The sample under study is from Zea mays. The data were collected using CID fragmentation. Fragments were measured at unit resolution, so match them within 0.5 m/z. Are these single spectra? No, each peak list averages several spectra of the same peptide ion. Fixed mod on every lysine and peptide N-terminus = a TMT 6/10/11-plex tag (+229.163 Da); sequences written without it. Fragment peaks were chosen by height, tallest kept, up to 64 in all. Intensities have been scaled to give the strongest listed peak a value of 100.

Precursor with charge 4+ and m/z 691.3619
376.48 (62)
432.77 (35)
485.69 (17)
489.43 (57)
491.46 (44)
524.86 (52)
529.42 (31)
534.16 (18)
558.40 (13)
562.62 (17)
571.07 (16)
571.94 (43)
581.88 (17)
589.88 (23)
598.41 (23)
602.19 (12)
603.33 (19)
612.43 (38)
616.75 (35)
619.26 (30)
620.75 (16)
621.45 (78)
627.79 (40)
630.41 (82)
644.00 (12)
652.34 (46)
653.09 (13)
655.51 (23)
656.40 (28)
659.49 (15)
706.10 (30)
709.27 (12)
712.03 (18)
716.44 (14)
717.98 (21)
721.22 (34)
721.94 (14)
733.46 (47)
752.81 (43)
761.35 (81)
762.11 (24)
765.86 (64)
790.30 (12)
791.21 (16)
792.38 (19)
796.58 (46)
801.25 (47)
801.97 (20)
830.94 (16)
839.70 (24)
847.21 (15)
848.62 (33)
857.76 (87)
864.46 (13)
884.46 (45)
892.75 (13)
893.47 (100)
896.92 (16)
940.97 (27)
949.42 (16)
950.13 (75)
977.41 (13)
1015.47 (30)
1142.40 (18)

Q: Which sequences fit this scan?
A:
1) WLTPNEDGVSMAALALMNQDK [secure]

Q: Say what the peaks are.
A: 376.48 y1; 491.46 y2; 529.42 b2; 619.26 y3; 630.41 b3; 652.34 y10 2+; 716.44 y4-NH3; 717.98 y11 2+; 733.46 y4; 761.35 y12 2+; 765.86 b12 2+; 839.70 y14 2+; 864.46 y5; 893.47 b15 2+; 896.92 y15 2+; 950.13 b16 2+; 977.41 y6; 1015.47 b17 2+

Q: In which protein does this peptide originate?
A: Caffeic acid 3-O-methyltransferase (COMT, Q06509), residues 115 to 135.

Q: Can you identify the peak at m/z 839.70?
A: m/z 839.70 is labelled y14 2+, which refers to the last 14 residues (GVSMAALALMNQDK), charge 2+.

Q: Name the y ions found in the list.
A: y1, y2, y3, y4, y5, y6, y10, y11, y12, y14 and y15.